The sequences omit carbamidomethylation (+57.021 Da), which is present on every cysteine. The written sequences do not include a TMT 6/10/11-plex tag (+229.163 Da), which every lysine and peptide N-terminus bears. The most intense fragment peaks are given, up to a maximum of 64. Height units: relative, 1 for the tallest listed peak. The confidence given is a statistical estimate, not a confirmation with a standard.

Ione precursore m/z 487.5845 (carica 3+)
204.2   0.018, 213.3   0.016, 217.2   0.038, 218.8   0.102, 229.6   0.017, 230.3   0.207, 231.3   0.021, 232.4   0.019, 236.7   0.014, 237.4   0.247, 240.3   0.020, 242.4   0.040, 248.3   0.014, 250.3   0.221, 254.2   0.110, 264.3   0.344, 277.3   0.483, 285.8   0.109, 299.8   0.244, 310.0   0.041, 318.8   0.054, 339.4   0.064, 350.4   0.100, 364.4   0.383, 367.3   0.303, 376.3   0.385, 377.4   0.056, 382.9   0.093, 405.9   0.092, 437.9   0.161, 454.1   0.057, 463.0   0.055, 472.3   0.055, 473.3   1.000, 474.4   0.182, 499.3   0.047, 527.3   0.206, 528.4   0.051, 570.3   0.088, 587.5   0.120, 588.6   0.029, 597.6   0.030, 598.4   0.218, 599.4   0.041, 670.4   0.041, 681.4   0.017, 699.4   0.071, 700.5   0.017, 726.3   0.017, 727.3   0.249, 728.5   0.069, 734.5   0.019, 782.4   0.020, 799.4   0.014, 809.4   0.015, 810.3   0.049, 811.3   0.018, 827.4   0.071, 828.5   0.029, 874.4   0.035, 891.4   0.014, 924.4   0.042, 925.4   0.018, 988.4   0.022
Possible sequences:
1. HCAEM(+15.99)NPK | confident, 99%
Explained intensity: 65%
Cleavages seen: 7 of 7
Protein: Regenerating islet-derived protein 4 (Reg4, Q9D8G5)
Organism: Mus musculus
Order not shown by the fragments: none
Fragment ions: 376.3 = y1, 473.3 = y2, 237.4 = y2(2+), 587.5 = y3, 734.5 = y4, 367.3 = b1, 527.3 = b2, 264.3 = b2(2+), 598.4 = b3, 299.8 = b3(2+), 727.3 = b4, 364.4 = b4(2+), 874.4 = b5, 437.9 = b5(2+), 988.4 = b6, 339.4 = a1, 499.3 = a2, 570.3 = a3, 377.4 = y1+i, 474.4 = y2+i, 528.4 = b2+i, 588.6 = y3+i, 599.4 = b3+i, 728.5 = b4+i

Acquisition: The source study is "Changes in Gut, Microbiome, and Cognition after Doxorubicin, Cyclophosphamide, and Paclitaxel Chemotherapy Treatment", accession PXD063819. Sample species: Mus musculus. Proteins were subjected to digestion with trypsin. MS/MS acquired on Orbitrap Eclipse. Expect fragment mass errors of up to 0.5 m/z.